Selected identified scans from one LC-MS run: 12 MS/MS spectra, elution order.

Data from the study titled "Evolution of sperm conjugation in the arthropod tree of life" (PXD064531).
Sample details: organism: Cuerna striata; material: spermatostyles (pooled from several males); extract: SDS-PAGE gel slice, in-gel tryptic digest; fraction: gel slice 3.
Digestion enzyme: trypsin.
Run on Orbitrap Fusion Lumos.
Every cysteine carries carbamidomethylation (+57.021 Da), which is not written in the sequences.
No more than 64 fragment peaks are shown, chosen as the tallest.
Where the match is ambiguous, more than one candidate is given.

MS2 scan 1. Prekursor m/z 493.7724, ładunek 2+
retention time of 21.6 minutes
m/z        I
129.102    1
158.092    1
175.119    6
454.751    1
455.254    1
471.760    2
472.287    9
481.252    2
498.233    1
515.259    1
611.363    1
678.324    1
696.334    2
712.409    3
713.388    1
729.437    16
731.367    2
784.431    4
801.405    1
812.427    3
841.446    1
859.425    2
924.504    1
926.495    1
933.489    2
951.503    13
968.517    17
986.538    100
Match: QETRPTVR (90%)
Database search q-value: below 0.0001
From protein: NADH dehydrogenase [ubiquinone] iron-sulfur protein 3, mitochondrial (g.18776, A0A1B6ERE2)
Residues whose order the peaks leave open: Q1-E2, T3-R4, P5-V7
Ion assignments:
y1 175.119
y4 472.287
y6 729.437
b4 515.259
b7 812.427
y1-NH3 158.092
y5-NH3 611.363
y6-NH3 712.409
y7-NH3 841.446
b4-NH3 498.233
b6-NH3 696.334
a7 784.431
precursor 986.538

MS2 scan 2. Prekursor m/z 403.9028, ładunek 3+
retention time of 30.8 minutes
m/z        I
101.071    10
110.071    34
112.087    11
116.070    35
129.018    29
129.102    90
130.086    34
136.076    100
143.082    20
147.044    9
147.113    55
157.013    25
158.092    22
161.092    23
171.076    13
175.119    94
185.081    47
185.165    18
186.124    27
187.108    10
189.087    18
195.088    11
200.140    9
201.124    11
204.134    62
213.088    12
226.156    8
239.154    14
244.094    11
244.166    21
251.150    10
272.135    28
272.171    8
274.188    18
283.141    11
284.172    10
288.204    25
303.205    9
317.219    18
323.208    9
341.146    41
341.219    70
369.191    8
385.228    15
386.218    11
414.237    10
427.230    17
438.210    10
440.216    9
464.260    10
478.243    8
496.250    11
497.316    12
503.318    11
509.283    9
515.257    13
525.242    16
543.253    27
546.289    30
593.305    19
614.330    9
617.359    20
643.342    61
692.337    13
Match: RDPSSVVKPPK (99%)
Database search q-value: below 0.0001
From protein: Serine/threonine-protein phosphatase PGAM5, mitochondrial (g.17149, A0A1B6EXN2)
Residues whose order the peaks leave open: R1-D2, V6-K8
Ion assignments:
y1 147.113
y2 244.166
y3 341.219
b2 272.135
b3 369.191
b5 543.253
y1-H2O 129.102
y1-NH3 130.086
y2-H2O 226.156
y3-H2O 323.208
b4-H2O 438.210
b5-H2O 525.242
a5 515.257
R-NH3 immonium 112.087

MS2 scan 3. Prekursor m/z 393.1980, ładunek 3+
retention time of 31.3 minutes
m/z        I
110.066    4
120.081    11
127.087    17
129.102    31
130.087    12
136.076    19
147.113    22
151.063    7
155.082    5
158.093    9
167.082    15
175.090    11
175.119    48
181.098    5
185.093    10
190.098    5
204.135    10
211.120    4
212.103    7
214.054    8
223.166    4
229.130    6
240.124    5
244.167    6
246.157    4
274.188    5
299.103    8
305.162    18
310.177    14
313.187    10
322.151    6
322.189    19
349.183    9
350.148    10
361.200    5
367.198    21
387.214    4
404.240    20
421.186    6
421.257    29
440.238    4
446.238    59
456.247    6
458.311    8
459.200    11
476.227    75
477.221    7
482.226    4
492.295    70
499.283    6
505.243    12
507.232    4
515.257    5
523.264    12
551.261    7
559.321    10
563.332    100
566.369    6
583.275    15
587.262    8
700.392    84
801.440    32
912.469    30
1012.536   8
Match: TM[+15.9949]QTHAAVFR (99%)
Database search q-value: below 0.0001
Residues whose order the peaks leave open: T1-Q3
Ion assignments:
y1 175.119
y2 322.189
y3 421.257
y4 492.295
y5 563.332
y6 700.392
y7 801.440
y1-NH3 158.093
y2-NH3 305.162
y8-NH3 912.469
y8-H2O^2 456.247
y9-CH4SO 1012.536
b2-CH4SO 185.093
b5-CH4SO 551.261
F immonium 120.081

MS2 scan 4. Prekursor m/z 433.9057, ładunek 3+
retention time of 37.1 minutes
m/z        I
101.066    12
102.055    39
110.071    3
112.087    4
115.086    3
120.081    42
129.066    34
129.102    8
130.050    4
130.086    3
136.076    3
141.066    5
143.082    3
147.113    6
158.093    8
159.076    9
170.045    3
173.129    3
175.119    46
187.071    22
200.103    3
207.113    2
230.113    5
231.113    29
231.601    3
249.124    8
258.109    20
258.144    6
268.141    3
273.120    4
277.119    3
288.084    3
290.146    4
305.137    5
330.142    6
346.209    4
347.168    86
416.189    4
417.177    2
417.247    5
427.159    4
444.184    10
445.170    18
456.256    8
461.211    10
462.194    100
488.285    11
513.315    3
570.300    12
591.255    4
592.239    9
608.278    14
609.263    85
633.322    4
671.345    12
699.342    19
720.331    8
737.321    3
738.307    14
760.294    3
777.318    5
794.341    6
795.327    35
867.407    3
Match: LRADNELAAAQK (90%)
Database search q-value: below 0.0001
From protein: Tektin (g.25433, A0A1B6GWJ6)
Residues whose order the peaks leave open: L1-D4, A10-Q11
Ion assignments:
y1 147.113
y3 346.209
y4 417.247
y5 488.285
b4 456.256
b5 570.300
b6 699.342
y1-H2O 129.102
y1-NH3 130.086
y2-NH3 258.144
a6 671.345
E immonium 102.055
R-NH3 immonium 112.087

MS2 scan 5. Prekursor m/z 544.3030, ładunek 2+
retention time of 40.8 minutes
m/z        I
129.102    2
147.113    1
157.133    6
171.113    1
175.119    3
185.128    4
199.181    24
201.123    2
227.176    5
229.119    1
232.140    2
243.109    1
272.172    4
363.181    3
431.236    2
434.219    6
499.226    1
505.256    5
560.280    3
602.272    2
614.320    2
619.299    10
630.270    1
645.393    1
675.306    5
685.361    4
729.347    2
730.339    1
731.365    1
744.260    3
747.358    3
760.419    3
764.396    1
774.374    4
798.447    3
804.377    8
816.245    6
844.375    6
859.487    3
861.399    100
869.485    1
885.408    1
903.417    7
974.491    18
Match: IDVDKDGVVK (90%)
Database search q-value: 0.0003
Residues whose order the peaks leave open: I1-D2, K5-V9
Ion assignments:
y1 147.113
y6 645.393
y7 760.419
y8 859.487
b2 229.119
y1-H2O 129.102
a2 201.123
Likely also present: IIGGQNAAMGR [z=2] - y1 175.119, b2 227.176, y2 232.140, y3 363.181, y4 434.219, y5 505.256, y6 619.299, y7 747.358, y8 804.377, y9 861.399, y10 974.491

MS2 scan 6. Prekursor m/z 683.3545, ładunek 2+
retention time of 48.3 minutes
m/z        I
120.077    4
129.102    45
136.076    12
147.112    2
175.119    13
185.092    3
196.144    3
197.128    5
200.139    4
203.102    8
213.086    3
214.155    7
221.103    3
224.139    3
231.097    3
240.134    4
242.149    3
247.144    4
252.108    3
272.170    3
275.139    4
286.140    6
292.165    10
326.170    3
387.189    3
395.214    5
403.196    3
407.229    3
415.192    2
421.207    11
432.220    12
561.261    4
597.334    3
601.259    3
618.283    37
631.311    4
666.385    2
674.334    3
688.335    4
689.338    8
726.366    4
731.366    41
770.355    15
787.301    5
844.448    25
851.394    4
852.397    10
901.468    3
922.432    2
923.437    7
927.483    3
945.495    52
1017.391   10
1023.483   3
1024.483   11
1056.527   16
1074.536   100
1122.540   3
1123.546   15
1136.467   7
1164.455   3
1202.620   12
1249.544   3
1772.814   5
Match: YKETLLGEAGER (99%)
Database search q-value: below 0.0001
From protein: Rho GDP-dissociation inhibitor 3 (g.39316, A0A1B6GY15)
Residues whose order the peaks leave open: Y1-K2, A9-E11
Ion assignments:
y1 175.119
y4 432.220
y5 561.261
y6 618.283
y7 731.366
y8 844.448
y9 945.495
y10 1074.536
b2 292.165
b3 421.207
y4-NH3 415.192
y6-NH3 601.259
y9-H2O 927.483
y10-H2O 1056.527
b2-NH3 275.139
b3-H2O 403.196
ET-CO internal 203.102
ET-H2O internal 213.086
ET internal 231.097
Y immonium 136.076

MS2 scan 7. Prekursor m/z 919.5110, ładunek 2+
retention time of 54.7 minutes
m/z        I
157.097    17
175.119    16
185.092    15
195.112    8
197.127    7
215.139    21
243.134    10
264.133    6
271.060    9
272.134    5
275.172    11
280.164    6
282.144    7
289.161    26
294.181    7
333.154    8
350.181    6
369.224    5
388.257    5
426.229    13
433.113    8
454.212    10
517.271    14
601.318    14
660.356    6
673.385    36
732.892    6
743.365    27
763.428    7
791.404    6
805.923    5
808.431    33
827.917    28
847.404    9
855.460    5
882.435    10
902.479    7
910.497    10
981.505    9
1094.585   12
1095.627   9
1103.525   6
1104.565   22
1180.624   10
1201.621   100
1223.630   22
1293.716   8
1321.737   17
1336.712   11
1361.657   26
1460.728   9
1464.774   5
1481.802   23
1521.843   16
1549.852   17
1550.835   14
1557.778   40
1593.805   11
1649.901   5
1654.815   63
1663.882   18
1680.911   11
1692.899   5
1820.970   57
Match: KVEQLEIVRPEVENR (99%)
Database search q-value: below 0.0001
Residues whose order the peaks leave open: Q4-R9, P10-E11, V12-E13
Ion assignments:
y1 175.119
y2 289.161
y4 517.271
y6 743.365
y12 1481.802
y13^2 805.923
y14^2 855.460
b11 1321.737
b13 1549.852
b14 1663.882
y2-NH3 272.134
y7-NH3 882.435
y8-NH3 981.505
y9-NH3 1094.585
y10-NH3 1223.630
y11-NH3 1336.712
y12-NH3 1464.774
y12-NH3^2 732.892
y13-NH3 1593.805
y14-NH3 1692.899
precursor-H2O^2 910.497

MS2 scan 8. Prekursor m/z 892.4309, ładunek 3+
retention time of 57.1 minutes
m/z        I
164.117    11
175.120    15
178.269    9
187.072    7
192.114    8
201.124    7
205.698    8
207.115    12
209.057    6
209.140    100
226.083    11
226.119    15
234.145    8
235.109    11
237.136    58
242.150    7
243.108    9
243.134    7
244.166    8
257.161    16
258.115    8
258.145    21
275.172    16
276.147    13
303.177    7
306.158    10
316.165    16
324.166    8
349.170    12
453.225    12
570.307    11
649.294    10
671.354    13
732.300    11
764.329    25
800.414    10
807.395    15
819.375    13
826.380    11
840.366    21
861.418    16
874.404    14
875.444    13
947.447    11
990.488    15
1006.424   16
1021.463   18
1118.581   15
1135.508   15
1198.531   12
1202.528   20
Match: HVSFVTESGEEQAGVKEETENIQK (90%)
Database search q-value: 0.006
From protein: Uncharacterized protein (g.37678, A0A1B6F2Y0)
Residues whose order the peaks leave open: H1-V2, F4-V5, E7-E11, Q12-V15, E18-I22, Q23-K24
Ion assignments:
y2 275.172
y7 861.418
y8 990.488
y9 1118.581
b2 237.136
b3 324.166
b5 570.307
b6 671.354
b11 1202.528
y2-H2O 257.161
y2-NH3 258.145
b3-H2O 306.158
b4-H2O 453.225
b21-H2O^2 1135.508
a2 209.140
GE internal 187.072
VT internal 201.124
SF-CO internal 207.115
SF internal 235.109
IQ internal 242.150

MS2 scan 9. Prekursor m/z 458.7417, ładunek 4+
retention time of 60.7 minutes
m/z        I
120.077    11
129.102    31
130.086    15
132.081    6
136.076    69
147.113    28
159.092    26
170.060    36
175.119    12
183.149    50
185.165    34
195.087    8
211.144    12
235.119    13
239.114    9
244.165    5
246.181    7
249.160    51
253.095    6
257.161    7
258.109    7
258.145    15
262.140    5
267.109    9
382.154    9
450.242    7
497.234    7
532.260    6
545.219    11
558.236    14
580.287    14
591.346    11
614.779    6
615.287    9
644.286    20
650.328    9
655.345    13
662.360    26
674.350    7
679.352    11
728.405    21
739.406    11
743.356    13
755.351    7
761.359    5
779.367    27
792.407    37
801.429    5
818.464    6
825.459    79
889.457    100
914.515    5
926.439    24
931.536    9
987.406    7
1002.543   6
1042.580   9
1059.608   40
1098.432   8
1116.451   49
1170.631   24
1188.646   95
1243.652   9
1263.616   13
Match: VIQEVSNHWHDLVQK (90%)
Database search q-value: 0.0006
From protein: Inorganic pyrophosphatase (g.23626, A0A1B6EPR7)
Residues whose order the peaks leave open: V1-V5, S6-W9, H10-D11, L12-Q14
Ion assignments:
y1 147.113
y4^2 244.165
y6 739.406
y10 1263.616
y1-H2O 129.102
y1-NH3 130.086
y2-H2O 257.161
y2-NH3 258.145
y9-NH3^2 580.287
b8-H2O 889.457
a2 185.165
W immonium 159.092

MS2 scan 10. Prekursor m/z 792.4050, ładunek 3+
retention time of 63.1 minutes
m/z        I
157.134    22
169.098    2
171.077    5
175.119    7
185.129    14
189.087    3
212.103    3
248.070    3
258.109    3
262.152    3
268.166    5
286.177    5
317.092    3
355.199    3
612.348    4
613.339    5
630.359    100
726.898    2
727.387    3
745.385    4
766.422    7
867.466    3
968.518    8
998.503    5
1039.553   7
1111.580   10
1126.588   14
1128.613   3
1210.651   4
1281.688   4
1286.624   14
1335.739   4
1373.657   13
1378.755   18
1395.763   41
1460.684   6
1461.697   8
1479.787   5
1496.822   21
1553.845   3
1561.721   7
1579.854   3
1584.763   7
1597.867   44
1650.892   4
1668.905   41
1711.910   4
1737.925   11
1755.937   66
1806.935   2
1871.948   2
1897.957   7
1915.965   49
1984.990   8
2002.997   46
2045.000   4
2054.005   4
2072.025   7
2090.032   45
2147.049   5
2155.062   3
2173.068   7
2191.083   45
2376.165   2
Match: AITSSCSATTPAVLNRDPASLSR (99%)
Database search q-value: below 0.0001
From protein: Carboxylic ester hydrolase (g.39966, A0A1B6F8S3)
Residues whose order the peaks leave open: A1-I2, P11-V13, L14-R16, P18-L21
Ion assignments:
y1 175.119
y2 262.152
y6 630.359
y7 745.385
y10 1128.613
y13 1395.763
y14 1496.822
y15 1597.867
y16 1668.905
y17 1755.937
y18 1915.965
y19 2002.997
y20 2090.032
y21 2191.083
b2 185.129
b3 286.177
y6-H2O 612.348
y9-NH3 998.503
y10-NH3 1111.580
y11-NH3 1210.651
y12-NH3 1281.688
y13-NH3 1378.755
y14-NH3 1479.787
y15-H2O 1579.854
y16-H2O 1650.892
y17-H2O 1737.925
y18-H2O 1897.957
y19-H2O 1984.990
y20-H2O 2072.025
y21-H2O 2173.068
b3-H2O 268.166
b4-H2O 355.199
a2 157.134
PA internal 169.098
TS-H2O internal 171.077
TS internal 189.087
SC internal 248.070

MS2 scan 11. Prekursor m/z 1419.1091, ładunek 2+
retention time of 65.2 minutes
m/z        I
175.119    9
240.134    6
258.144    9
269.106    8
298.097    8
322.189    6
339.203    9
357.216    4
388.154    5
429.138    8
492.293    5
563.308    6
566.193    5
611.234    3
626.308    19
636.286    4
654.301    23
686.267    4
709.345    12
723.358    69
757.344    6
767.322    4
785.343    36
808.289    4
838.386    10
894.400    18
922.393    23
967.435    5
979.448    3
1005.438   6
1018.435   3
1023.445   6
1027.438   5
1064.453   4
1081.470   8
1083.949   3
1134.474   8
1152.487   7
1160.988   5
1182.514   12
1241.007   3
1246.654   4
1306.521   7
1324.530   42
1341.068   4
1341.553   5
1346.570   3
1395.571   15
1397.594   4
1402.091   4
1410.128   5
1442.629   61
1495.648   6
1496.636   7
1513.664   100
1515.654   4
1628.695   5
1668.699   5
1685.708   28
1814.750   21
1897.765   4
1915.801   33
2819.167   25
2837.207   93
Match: GVTVCHMHTEGDAPYTNEDCAGIFR (99%)
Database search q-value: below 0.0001
From protein: Acetyl-CoA hydrolase/transferase N-terminal domain-containing protein (g.36013, A0A1B6F135)
Residues whose order the peaks leave open: G1-V2, P14-Y15, C20-A21, G22-I23
Ion assignments:
y1 175.119
y2 322.189
y4 492.293
y6 723.358
y7 838.386
y8 967.435
y9 1081.470
y10 1182.514
y12 1442.629
y13 1513.664
y13^2 757.344
y14 1628.695
y15 1685.708
y16 1814.750
y17 1915.801
y20^2 1160.988
y21^2 1241.007
y23^2 1341.068
b3 258.144
b4 357.216
b6 654.301
b7 785.343
b8 922.393
b9 1023.445
b10 1152.487
b12 1324.530
b13 1395.571
y9-NH3 1064.453
y13-H2O 1495.648
y13-NH3 1496.636
y15-NH3 1668.699
y17-H2O 1897.765
y18-NH3^2 1018.435
y19-NH3^2 1083.949
b3-H2O 240.134
b4-H2O 339.203
b6-H2O 636.286
b7-H2O 767.322
b9-H2O 1005.438
b10-H2O 1134.474
b12-H2O 1306.521
a6 626.308
a8 894.400
precursor 2837.207
HM internal 269.106
CH internal 298.097
CHM internal 429.138
CHMH internal 566.193

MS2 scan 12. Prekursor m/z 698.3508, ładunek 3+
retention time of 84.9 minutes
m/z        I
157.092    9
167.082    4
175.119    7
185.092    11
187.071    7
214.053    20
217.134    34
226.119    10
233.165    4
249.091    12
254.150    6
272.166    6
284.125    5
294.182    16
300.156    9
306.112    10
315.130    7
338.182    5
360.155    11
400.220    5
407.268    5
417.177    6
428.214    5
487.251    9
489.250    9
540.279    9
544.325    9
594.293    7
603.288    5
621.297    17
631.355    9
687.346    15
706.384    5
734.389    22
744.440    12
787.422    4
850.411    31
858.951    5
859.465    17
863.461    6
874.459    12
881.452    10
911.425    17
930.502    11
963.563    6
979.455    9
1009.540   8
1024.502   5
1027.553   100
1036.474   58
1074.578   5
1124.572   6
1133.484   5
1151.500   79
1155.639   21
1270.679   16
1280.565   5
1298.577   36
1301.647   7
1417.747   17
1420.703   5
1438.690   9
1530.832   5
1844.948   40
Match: TM[+15.9949]GAGELFDKPADLSHLFK (99%)
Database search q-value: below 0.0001
Residues whose order the peaks leave open: T1-M2, G5-E6, F18-K19
Ion assignments:
y2 294.182
y3 407.268
y4 544.325
y5 631.355
y6 744.440
y7 859.465
y8 930.502
y9 1027.553
y10 1155.639
y11 1270.679
y12 1417.747
y13 1530.832
y15^2 858.951
y17 1844.948
b2 249.091
b3 306.112
y9-H2O 1009.540
b2-CH4SO 185.092
PAD internal 284.125
GEL internal 300.156
GAGE internal 315.130
LSH internal 338.182
PADLSH internal 621.297